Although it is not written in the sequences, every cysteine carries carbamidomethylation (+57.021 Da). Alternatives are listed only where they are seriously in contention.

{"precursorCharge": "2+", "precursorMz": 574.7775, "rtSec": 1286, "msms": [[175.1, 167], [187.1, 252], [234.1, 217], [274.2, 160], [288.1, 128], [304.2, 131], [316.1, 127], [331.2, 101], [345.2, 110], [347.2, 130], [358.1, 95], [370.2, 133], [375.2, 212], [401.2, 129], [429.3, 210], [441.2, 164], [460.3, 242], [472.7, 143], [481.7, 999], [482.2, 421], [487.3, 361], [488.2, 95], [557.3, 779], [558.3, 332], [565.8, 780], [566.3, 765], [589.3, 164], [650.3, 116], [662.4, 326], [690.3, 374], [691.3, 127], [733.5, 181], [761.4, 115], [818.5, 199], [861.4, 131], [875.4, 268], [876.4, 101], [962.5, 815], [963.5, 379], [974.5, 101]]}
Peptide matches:
* SVSGGATDEAVR: 0.99
Modifications: none | Chemical formula: C45H77N15O20 | Theoretical neutral mass: 1147.5469 Da | Backbone bonds with an ion: 7 of 11 | Protein's organism: Prymnesium parvum
Identified fragments:
175.1	y1
345.2	y3
589.3	y5
690.3	y6
761.4	y7
818.5	y8
962.5	y10
481.7	y10²⁺
187.1	b2
331.2	b4
974.5	b11
370.2	b5-H2O
441.2	b6-H2O
274.2	b3 or y2
875.4	y9 or b10
565.8	p-H2O²⁺
691.3	y6 iso1
963.5	y10 iso1

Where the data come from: Organism: Prymnesium parvum. Recorded for this sample: strain: 12B1; material: lyophilized cell pellet; extract: tryptic peptides (urea/SDS lysate). Proteins were digested with trypsin. Spectra were acquired by CID fragmentation; the instrument was Orbitrap Fusion. Fragment masses are of low resolution, good to about 0.5 m/z.